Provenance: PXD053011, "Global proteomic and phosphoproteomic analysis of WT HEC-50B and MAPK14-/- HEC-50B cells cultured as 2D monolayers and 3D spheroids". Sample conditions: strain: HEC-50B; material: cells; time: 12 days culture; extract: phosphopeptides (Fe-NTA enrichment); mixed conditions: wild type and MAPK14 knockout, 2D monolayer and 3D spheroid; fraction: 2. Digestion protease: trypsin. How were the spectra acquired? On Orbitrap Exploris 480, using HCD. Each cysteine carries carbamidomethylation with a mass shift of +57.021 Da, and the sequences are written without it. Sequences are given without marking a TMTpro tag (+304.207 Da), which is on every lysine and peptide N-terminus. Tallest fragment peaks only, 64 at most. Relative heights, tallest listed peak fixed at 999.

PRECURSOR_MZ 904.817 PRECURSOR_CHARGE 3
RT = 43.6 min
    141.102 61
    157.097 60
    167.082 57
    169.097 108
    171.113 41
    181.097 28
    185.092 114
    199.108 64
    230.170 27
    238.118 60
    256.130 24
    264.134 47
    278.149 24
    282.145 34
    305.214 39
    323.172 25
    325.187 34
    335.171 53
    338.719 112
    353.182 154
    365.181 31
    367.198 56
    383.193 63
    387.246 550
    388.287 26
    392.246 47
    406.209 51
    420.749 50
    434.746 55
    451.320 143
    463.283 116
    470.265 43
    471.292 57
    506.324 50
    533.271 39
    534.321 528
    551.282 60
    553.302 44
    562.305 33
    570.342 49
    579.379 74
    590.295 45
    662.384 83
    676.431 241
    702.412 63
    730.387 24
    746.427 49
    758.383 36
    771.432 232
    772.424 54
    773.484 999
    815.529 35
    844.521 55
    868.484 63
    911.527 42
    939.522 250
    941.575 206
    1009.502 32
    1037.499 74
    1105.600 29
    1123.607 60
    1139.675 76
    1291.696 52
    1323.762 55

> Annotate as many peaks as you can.
773.484 y_4 | 387.246 y_4 2+ | 534.321 b_3 | 939.522 b_8-H3PO4 | 676.431 y_3 | 771.432 b_6-H3PO4 | 941.575 y_6 | 353.182 internal-PAPS | 451.320 y_1 | 463.283 b_2 | 185.092 internal-PS | 338.719 y_3 2+ | 169.097 internal-AP | 662.384 y_10 2+ | 1139.675 y_8 | 579.379 y_2 | 1037.499 b_8 | 199.108 internal-PT | 868.484 b_7-H3PO4 | 702.412 b_5 | 383.193 internal-PSPT | 141.102 internal-AP-CO | 157.097 internal-PS-CO | 238.118 internal-APS-H2O | 1123.607 b_10-H3PO4 | 551.282 internal-PAPSPT | 471.292 y_6 2+ | 167.082 internal-PS-H2O | 367.198 internal-PTPA | 844.521 y_5 | 1323.762 y_10 | 1291.696 b_12-H3PO4 | 506.324 a_3 | 746.427 y_12 2+ | 570.342 y_8 2+ | 264.134 internal-PSP-H2O | 392.246 b_1 | 171.113 internal-PT-CO | 305.214 whole tag | 282.145 internal-PSP | 1009.502 a_8 | 181.097 internal-PT-H2O | 323.172 internal-PPQ | 256.130 internal-APS

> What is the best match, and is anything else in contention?
SAAPAS(ph)PAPSPAPSPTPAPPQK
Assignment confidence: very strong

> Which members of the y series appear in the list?
y1, y2, y3, y4, y5, y6, y8, y10 and y12.

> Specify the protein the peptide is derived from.
MAP7 domain-containing protein 1 (MAP7D1, Q3KQU3), residues 539 to 560.

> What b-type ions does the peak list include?
b1, b2, b3, b5 and b8.

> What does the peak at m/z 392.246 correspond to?
For m/z 392.246, the assignment is b_1: the first residue (S), charge 1+.